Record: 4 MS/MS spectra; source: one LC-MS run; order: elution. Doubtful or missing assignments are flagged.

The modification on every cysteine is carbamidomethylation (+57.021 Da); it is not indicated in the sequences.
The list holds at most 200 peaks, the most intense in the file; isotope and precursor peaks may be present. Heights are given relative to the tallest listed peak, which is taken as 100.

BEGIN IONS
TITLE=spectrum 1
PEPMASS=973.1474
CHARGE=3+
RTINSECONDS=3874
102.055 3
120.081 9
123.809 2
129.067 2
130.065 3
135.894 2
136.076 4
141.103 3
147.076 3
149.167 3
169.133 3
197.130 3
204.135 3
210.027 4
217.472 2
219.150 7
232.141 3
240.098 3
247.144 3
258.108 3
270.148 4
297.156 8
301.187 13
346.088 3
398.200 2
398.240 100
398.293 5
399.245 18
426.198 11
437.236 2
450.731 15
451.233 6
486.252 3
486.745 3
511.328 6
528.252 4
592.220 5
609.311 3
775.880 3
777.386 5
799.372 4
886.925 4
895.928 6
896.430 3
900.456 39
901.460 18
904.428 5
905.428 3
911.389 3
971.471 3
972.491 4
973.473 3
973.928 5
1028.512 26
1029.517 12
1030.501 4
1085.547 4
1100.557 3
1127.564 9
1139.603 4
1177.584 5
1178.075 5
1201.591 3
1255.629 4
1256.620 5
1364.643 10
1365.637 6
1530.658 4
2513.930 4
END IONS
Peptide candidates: {"SAEQGFQRPVTYPAQ(+0.98)EVGAPGSQVAEGR": "70%", "SAEQGFQRPVTYPAQEVGAPGSQVAEGR at M+1": "20%"}
Deamidation and a 13C precursor both add about 1 Da.
What each peak is under the best match: 232.141 = y2 +GR | 900.456 = y9 | 450.731 = y9 2+ | 971.471 = y10 +A | 486.252 = y10 2+ | 1028.512 = y11 +G | 1127.564 = y12 +V | 1256.620 = y13 +E | 777.386 = y16 2+ +PAQ(+0.98) | 1085.547 = y21 2+ | 904.428 = b8 | 1100.557 = b10 +PV | 1201.591 = b11 +T | 1364.643 = b12 +Y | 895.928 = b16 2+ | 886.925 = b16-H2O 2+ | 240.098 = int(AEG-H2O) | 258.108 = int(AEG) | 102.055 = imm E | 120.081 = imm F | 136.076 = imm Y | 451.233 = y9 2+ M+1 | 896.430 = b16 2+ M+1 | 901.460 = y9 M+1 | 905.428 = b8 M+1 | 1029.517 = y11 M+1 | 1365.637 = b12 M+1

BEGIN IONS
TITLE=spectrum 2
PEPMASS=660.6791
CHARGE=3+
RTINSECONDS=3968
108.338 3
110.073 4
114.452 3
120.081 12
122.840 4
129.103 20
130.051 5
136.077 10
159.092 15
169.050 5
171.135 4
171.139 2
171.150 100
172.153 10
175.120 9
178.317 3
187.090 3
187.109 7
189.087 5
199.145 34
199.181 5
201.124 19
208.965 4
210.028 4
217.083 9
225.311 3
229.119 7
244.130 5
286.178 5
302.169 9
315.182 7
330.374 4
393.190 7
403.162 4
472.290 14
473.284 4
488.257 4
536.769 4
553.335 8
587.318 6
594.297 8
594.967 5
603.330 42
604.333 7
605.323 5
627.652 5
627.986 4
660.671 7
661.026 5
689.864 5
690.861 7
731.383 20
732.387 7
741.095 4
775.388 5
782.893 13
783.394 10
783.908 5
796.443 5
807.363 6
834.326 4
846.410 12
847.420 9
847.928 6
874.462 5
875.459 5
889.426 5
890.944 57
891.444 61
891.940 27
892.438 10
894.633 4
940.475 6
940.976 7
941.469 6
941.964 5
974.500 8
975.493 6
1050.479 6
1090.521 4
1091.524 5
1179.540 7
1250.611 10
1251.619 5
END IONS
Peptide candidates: {"VVSEWKFEKDGAPISMR at M+1": "90%"}
What each peak is: 175.120 = y1 +R | 393.190 = y3 +SM | 603.330 = y5 +PI | 302.169 = y5 2+ | 731.383 = y7 +GA | 846.410 = y8 +D | 974.500 = y9 +K | 1250.611 = y11 +FE | 689.864 = y12 2+ +K | 782.893 = y13 2+ +W | 890.944 = y15 2+ +SE | 594.297 = y15 3+ | 940.475 = y16 2+ +V | 199.145 = b2 +VV | 286.178 = b3 +S | 488.257 = y4-H2O | 171.150 = a2 | 187.109 = int(VS) | 189.087 = int(SE-CO) | 201.124 = int(IS) | 217.083 = int(SE) | 244.130 = int(KD) | 315.182 = int(WK) | 403.162 = int(SEW) | 120.081 = imm F | 159.092 = imm W | 172.153 = a2 M+1 | 604.333 = y5 M+1 | 732.387 = y7 M+1 | 783.394 = y13 2+ M+1 | 847.420 = y8 M+1 | 891.444 = y15 2+ M+1 | 891.940 = y15 2+ M+2 | 892.438 = y15 2+ M+3 | 940.976 = y16 2+ M+1 | 941.469 = y16 2+ M+2 | 941.964 = y16 2+ M+3 | 1251.619 = y11 M+1

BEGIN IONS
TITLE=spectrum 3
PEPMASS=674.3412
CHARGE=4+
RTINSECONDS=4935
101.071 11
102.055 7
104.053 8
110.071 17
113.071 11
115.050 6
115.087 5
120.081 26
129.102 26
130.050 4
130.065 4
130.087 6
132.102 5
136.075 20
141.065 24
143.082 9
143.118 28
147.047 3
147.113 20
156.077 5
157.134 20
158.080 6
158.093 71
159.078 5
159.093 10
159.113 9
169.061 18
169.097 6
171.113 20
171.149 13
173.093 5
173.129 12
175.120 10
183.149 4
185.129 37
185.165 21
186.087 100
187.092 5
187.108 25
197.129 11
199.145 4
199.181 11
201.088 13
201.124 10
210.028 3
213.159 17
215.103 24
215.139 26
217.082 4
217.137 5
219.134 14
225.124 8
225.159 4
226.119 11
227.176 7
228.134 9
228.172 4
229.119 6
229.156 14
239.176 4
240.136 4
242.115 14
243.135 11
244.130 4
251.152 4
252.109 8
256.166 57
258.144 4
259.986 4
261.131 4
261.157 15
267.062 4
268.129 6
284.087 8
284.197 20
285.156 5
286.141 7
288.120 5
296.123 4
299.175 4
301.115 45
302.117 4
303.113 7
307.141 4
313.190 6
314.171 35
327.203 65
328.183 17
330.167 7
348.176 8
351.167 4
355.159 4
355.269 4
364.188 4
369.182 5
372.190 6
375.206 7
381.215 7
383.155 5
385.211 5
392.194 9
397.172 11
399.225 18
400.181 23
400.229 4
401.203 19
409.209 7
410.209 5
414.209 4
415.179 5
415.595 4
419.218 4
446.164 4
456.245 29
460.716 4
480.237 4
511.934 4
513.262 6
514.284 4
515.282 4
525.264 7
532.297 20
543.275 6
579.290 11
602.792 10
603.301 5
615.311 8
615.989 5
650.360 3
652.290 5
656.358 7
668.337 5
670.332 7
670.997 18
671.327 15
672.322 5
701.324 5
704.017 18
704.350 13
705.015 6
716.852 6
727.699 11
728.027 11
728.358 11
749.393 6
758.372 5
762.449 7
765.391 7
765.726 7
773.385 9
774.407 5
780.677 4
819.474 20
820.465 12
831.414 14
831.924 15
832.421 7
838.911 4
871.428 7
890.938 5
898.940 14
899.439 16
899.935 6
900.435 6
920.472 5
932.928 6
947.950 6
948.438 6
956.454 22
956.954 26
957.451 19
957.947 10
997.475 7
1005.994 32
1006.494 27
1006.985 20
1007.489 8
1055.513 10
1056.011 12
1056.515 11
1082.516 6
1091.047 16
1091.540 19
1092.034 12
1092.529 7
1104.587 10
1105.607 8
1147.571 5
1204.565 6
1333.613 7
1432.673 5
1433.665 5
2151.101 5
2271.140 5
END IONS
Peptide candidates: {"NADVIAVVDGGHIVELGNHDYLMNK at M+1": "99%"}
What each peak is: 147.113 = y1 +K | 261.157 = y2 +N | 392.194 = y3 +M | 668.337 = y5 +YL | 460.716 = y7 2+ +HD | 1204.565 = y10 +LGN | 602.792 = y10 2+ | 1333.613 = y11 +E | 1432.673 = y12 +V | 716.852 = y12 2+ | 773.385 = y13 2+ +I | 898.940 = y16 2+ +GGH | 956.454 = y17 2+ +D | 1005.994 = y18 2+ +V | 670.997 = y18 3+ | 1055.513 = y19 2+ +V | 704.017 = y19 3+ | 1091.047 = y20 2+ +A | 727.699 = y20 3+ | 1147.571 = y21 2+ +I | 765.391 = y21 3+ | 186.087 = b2 +NA | 301.115 = b3 +D | 400.181 = b4 +V | 513.262 = b5 +I | 129.102 = y1-H2O | 130.087 = y1-NH3 | 244.130 = y2-NH3 | 947.950 = y17-NH3 2+ | 997.475 = y18-NH3 2+ | 1082.516 = y20-NH3 2+ | 169.061 = b2-NH3 | 284.087 = b3-NH3 | 383.155 = b4-NH3 | 158.093 = a2 | 372.190 = a4 | 252.109 = int(GGH) | 284.197 = int(VIA) | 285.156 = int(LGN) | 286.141 = int(ADV) | 314.171 = int(VVD) | 385.211 = int(AVVD) | 399.225 = int(ADVI) | 102.055 = imm E | 104.053 = imm M | 110.071 = imm H | 136.075 = imm Y | 187.092 = b2 M+1 | 302.117 = b3 M+1 | 400.229 = int(ADVI) M+1 | 671.327 = y18 3+ M+1 | 704.350 = y19 3+ M+1 | 728.027 = y20 3+ M+1 | 728.358 = y20 3+ M+2 | 765.726 = y21 3+ M+1 | 899.439 = y16 2+ M+1 | 899.935 = y16 2+ M+2 | 900.435 = y16 2+ M+3 | 956.954 = y17 2+ M+1 | 957.451 = y17 2+ M+2 | 957.947 = y17 2+ M+3 | 1006.494 = y18 2+ M+1 | 1056.011 = y19 2+ M+1 | 1056.515 = y19 2+ M+2 | 1091.540 = y20 2+ M+1 | 1092.034 = y20 2+ M+2 | 1092.529 = y20 2+ M+3 | 1433.665 = y12 M+1

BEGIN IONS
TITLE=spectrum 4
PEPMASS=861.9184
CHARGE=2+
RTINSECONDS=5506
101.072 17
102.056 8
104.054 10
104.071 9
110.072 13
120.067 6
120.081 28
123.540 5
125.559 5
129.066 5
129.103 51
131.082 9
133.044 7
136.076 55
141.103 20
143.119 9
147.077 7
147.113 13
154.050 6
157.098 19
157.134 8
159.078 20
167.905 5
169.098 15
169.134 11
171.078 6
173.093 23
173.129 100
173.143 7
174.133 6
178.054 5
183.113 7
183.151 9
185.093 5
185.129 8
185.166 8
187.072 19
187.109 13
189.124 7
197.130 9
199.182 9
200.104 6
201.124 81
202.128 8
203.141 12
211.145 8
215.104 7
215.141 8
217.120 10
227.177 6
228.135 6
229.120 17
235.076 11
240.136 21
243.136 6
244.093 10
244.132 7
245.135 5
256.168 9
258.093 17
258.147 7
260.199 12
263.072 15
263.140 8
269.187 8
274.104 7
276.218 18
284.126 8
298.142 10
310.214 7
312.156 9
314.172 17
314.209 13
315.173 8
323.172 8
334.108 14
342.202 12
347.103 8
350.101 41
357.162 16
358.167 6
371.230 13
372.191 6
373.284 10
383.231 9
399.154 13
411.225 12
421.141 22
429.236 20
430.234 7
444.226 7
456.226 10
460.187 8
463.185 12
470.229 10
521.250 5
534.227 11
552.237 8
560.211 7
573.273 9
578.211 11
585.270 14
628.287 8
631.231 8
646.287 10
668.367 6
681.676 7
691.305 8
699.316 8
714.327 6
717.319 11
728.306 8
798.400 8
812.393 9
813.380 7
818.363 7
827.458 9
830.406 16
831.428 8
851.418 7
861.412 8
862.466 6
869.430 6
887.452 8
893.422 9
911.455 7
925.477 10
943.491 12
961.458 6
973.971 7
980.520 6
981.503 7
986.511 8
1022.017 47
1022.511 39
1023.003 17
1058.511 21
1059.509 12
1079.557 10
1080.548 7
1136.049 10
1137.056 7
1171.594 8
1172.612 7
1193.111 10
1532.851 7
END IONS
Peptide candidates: {"EKLCDAILDLSM(+15.99)DAL": "90%"}
What each peak is: 203.141 = y2 +AL | 552.237 = y5 +SM(+15.99)D | 893.422 = y8 +LDL | 258.147 = b2 +EK | 371.230 = b3 +L | 646.287 = b5 +CD | 717.319 = b6 +A | 830.406 = b7 +I | 943.491 = b8 +L | 1058.511 = b9 +D | 1171.594 = b10 +L | 185.129 = y2-H2O | 534.227 = y5-H2O | 240.136 = b2-H2O | 628.287 = b5-H2O | 699.316 = b6-H2O | 812.393 = b7-H2O | 813.380 = b7-NH3 | 925.477 = b8-H2O | 521.250 = b9-NH3 2+ | 102.056 = a1 | 104.054 = imm M | 133.044 = imm C(cam) | 1059.509 = b9 M+1

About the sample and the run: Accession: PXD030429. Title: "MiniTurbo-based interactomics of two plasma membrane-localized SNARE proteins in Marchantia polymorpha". Organism: Marchantia polymorpha. Streptavidin or Myc-Trap pulldown, on-bead trypsin digestion, stage-tip desalting; nanoLC C18 (EASY-nLC) coupled to Q Exactive (Plus), DDA Top10/Top15 HCD. Protein digestion was performed with trypsin. MS2 spectra: HCD, acquired on Q Exactive.